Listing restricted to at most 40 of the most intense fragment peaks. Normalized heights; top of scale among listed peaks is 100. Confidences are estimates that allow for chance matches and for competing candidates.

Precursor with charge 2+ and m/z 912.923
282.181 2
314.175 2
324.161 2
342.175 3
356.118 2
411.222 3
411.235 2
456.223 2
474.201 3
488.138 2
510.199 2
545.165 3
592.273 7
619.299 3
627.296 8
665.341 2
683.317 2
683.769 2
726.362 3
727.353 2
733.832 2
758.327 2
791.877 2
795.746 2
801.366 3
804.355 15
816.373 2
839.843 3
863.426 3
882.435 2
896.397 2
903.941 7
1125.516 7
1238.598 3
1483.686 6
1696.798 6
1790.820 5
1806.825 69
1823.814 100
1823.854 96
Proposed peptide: QNVMNLDFHVSETYK
Estimated confidence: strong
Competing matches: none close
Modified residues: none
Formula: C80H121N21O26S
Theoretical neutral mass: 1823.8512 Da
Explained intensity: 13%
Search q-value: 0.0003
Measured neutral mass: 1823.831 Da
Order not shown by the fragments: M4-N5, D7-F8, S11-E12, T13-K15
What each peak is: b3-H2O+ at 324.161 | b3+ at 342.175 | y3+ at 411.222 | y5+ at 627.296 | b6-NH3+ at 683.317 | y6+ at 726.362 | y12-NH3++ at 733.832 | y13++ at 791.877 | y7+ at 863.426 | y9+ at 1125.516 | y10+ at 1238.598 | y12+ at 1483.686 | y14+ at 1696.798

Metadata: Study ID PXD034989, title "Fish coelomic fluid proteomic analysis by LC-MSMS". Protease used: trypsin. The instrument was timsTOF Pro.